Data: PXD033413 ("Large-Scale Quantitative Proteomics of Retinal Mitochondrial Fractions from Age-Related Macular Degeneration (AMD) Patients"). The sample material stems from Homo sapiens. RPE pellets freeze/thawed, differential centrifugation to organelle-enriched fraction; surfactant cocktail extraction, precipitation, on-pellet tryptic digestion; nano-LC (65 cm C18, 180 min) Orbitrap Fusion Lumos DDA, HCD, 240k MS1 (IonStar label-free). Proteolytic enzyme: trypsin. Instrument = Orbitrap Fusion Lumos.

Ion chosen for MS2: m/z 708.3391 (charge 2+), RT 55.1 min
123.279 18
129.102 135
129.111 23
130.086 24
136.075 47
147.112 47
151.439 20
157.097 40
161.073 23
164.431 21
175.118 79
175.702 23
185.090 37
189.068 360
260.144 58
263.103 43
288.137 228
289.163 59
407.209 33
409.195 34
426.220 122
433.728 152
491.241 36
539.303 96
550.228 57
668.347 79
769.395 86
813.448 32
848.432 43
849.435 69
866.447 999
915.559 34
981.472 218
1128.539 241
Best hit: MGVFDPTEIHNR, probability 0.99
Calculated monoisotopic mass: 1414.6663 Da | Error: -1.9 ppm | Share of listed intensity explained: 88% | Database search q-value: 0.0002 | Protein: Protein cornichon homolog 4 (CNIH4, Q9P003) | Protein's organism: Homo sapiens | Observed mass: 1414.664 Da | Peptide ends: one end was not made by the enzyme | Residues the ladder does not order: M1-G2
Marked peaks:
123.279 18 n/a
129.102 135 internal GV-CO
129.111 23 n/a
130.086 24 n/a
136.075 47 n/a
147.112 47 n/a
151.439 20 n/a
157.097 40 internal GV
161.073 23 a_2
164.431 21 n/a
175.118 79 y_1
175.702 23 n/a
185.090 37 n/a
189.068 360 b_2
260.144 58 a_3
263.103 43 internal FD
288.137 228 b_3
289.163 59 y_2
407.209 33 n/a
409.195 34 y_3-NH3
426.220 122 y_3
433.728 152 y_7++
491.241 36 y_8++
539.303 96 y_4
550.228 57 b_5
668.347 79 y_5
769.395 86 y_6
813.448 32 n/a
848.432 43 y_7-H2O
849.435 69 n/a
866.447 999 y_7
915.559 34 n/a
981.472 218 y_8
1128.539 241 y_9